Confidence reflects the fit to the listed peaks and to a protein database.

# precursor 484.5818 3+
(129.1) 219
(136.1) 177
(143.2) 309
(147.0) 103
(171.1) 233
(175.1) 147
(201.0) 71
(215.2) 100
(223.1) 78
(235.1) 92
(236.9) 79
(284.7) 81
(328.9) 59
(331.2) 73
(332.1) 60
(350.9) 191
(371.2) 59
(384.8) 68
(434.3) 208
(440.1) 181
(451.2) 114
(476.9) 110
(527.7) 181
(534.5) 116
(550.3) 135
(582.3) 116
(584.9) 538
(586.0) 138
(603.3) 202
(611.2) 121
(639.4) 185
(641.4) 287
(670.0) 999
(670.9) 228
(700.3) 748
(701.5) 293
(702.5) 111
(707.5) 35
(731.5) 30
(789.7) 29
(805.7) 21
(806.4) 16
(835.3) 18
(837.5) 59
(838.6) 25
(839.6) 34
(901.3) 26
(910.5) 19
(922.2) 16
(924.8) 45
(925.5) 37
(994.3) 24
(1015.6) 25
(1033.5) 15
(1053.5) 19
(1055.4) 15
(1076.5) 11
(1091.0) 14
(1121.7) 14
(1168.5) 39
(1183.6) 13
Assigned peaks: y_12^2+ at 670.0; y_6 at 700.3; y_10^2+ at 584.9; a_2 at 143.2; y_6 isotope at 701.5; y_11^2+ at 641.4; b_2 at 171.1; y_5 at 603.3; y_6^2+ at 350.9; b_12^2+ at 639.4; y_9^2+ at 527.7; y_1 at 175.1; y_7 at 837.5; a_4 at 371.2; y_10 at 1168.5; b_10-18 at 1015.6; y_7 isotope at 838.6; y_9 at 1053.5; b_10 at 1033.5
Likeliest peptide: LGIDESHPPSLMR
Confidence: very high, 99%
Modified residues: none
Chemical formula: C62H102N18O20S
Explained intensity: 58%
Bond coverage: 9 of 12
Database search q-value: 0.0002
From protein: Tetratricopeptide repeat protein 14 (Ttc14, Q9CSP9)
Order not shown by the fragments: E5-S6, P9-S10, L11-M12

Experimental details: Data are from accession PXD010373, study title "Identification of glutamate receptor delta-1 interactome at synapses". organism=Mus musculus. Sample conditions: strain: Swiss; material: brain synaptic membrane fraction; time: postnatal day 15; extract: immunoprecipitation, on-bead tryptic digest. Digest: trypsin. The mass spectrometer used was Orbitrap Fusion Lumos, with HCD as the fragmentation method. Fragments were measured at unit resolution, so match them within 0.5 m/z.